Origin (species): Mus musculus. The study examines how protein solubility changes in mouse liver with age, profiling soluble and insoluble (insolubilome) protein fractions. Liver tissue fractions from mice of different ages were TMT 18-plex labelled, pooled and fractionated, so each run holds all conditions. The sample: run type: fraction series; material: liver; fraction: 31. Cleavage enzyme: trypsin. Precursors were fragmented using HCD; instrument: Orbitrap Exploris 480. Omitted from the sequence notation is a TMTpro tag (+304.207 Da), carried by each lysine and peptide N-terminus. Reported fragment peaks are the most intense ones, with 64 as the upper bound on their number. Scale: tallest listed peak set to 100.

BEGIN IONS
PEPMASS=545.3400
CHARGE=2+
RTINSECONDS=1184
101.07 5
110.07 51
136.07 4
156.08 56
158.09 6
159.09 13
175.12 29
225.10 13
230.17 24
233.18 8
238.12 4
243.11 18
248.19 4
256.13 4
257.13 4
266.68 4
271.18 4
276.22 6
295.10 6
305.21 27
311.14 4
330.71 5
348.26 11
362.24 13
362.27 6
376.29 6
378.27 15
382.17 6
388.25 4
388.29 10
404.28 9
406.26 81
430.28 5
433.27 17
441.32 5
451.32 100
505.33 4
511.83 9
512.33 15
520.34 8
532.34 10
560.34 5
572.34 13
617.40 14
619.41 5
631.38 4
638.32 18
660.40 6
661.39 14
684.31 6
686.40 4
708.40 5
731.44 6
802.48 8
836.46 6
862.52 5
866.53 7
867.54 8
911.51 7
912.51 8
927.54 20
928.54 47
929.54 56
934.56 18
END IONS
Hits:
  VQQAALR	probable
Monoisotopic mass: 1088.6627 Da | Mass error: +2.5 ppm | Bonds covered: 6 of 6 | Protein's organism: Mus musculus | Observed mass: 1088.665 Da | Order not shown by the fragments: none
Fragment annotation:
m/z 175.12: y1
m/z 305.21: intact tag
m/z 532.34: b2
m/z 404.28: b1
m/z 802.48: b5
m/z 660.40: b3
m/z 158.09: y1-NH3
m/z 731.44: b4
m/z 376.29: a1
m/z 101.07: imm. Q
m/z 430.28: y4
m/z 686.40: y6
m/z 271.18: y2-NH3